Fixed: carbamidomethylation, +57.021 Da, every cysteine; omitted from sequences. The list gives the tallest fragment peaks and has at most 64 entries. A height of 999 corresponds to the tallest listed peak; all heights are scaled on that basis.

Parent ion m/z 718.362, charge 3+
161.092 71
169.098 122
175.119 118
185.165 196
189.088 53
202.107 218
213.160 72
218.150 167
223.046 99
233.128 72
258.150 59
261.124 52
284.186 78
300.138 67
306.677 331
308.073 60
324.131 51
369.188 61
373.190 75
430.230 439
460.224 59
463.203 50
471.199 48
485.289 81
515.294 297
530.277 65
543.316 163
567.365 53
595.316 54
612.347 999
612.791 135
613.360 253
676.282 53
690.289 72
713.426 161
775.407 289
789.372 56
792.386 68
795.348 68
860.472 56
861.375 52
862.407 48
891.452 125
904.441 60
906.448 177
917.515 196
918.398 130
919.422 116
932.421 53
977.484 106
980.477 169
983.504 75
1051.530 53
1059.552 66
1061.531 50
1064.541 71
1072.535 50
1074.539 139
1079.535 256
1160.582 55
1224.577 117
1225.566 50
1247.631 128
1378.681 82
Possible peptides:
1) TSPTLDHLDVPAMYPPSGVR	0.90
PTMs: none
Formula: C95H149N25O30S
Calculated mass: 2152.0623 Da
Intensity explained: 47%
Bonds covered: 9 of 19
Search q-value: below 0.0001
Protein: Uncharacterized protein (Esi_0179_0035, D7FND7)
Organism: Ectocarpus siliculosus
Measured neutral mass: 2152.064 Da
Marked peaks: 161.09 [a2]; 169.10 [internal-PA]; 175.12 [y1]; 189.09 [b2]; 233.13 [internal-YP-28]; 258.15 [y5^2]; 261.12 [internal-YP]; 300.14 [internal-PAM]; 306.68 [y6^2]; 463.20 [internal-PAMY]; 515.29 [y5]; 595.32 [y6-17]; 612.35 [y6]; 775.41 [y7]; 906.45 [y8]; 977.48 [y9]; 980.48 [b9]; 1061.53 [b10-18]; 1074.54 [y10]; 1079.54 [b10]; 1247.63 [b12]; 1378.68 [b13]

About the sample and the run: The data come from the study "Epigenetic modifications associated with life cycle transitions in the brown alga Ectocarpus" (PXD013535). In terms of species, the sample is from Ectocarpus siliculosus. Sample conditions: strain: Ec32; material: histones from isolated nuclei; extract: acid-extracted histones, SDS-PAGE gel band, protease digest. The proteins had been digested by trypsin. The instrument in this experiment was Q Exactive HF-X; ions were fragmented by HCD.